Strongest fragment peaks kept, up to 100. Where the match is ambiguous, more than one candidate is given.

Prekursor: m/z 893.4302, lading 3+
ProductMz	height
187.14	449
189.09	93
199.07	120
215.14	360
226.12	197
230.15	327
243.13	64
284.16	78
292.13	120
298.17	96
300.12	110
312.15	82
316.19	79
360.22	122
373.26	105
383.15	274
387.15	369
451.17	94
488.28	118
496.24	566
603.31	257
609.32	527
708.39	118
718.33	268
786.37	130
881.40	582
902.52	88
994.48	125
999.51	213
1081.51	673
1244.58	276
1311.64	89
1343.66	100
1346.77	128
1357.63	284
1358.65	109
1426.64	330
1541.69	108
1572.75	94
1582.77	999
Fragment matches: 187.14 int LT-CO; 189.09 b2; 215.14 int LT; 226.12 int PQ; 230.15 int TK; 300.12 b3-H2O; 373.26 y3; 387.15 b4-H2O; 451.17 int C[+45.9877]SLT; 488.28 y4; 603.31 y5; 718.33 y6; 881.40 y7; 994.48 y8; 1081.51 y9; 1244.58 y10; 1582.77 y13
Sequence: STESIC[+45.9877]SLTKPQLYSLYDDDVVR, highly likely, 90%
PTMs: methylthio (MMTS) blocking on C6 | Formula: C115H184N28O41S2 | Mass error: +2.7 ppm | Matched intensity: 58% | Cleavages seen: 10 of 22 | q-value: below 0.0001 | From protein: Protein NSG2 (NSG2, P53898) | Residues: 12-34 | Protein's organism: Saccharomyces cerevisiae | Observed mass: 2677.269 Da | Order taken from the database: S1-T2, E3-K10, P11-L13, V21-R23

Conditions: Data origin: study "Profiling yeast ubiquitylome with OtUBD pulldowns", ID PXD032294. Organism: Saccharomyces cerevisiae. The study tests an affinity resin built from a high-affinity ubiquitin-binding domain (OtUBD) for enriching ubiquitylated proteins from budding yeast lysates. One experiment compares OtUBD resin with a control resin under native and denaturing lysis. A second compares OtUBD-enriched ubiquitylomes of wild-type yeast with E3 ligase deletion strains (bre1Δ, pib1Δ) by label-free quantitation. Recorded for this sample: material: whole cell lysate, affinity pulldown eluate; medium: YPD; time: mid-exponential phase. Proteins were digested with trypsin. Recorded on Q Exactive.